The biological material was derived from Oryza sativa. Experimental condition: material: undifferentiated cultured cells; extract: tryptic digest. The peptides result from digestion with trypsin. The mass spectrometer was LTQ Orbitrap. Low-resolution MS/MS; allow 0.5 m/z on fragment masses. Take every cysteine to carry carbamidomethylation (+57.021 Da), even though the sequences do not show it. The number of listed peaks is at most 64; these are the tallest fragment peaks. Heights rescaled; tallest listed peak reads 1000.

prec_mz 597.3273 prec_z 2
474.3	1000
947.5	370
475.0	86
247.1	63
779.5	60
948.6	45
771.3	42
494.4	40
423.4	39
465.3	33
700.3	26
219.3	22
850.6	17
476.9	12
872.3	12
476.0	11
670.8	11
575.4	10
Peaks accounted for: {"y3 +TFR": 423.4, "y4 +A": 494.4, "y6 +WV": 779.5, "y8 +PA": 947.5, "y8++": 474.3, "b2 +FV": 247.1, "b6": 700.3, "b7 +A": 771.3, "y5-H2O": 575.4, "y8-H2O++": 465.3, "a2": 219.3, "y8 iso1": 948.6}
Sequence: FVPAWVATFR (secure)
Calculated mass: 1192.6393 Da | Matched intensity: 92% | Backbone bonds with an ion: 4 of 9 | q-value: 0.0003 | Protein match: glutathione transferase (Os10g0528300, Q7G7F5) | Protein positions: 112-121 | Organism: Oryza sativa | Residues the ladder does not order: F1-V2, P3-A4, W5-V6, T8-R10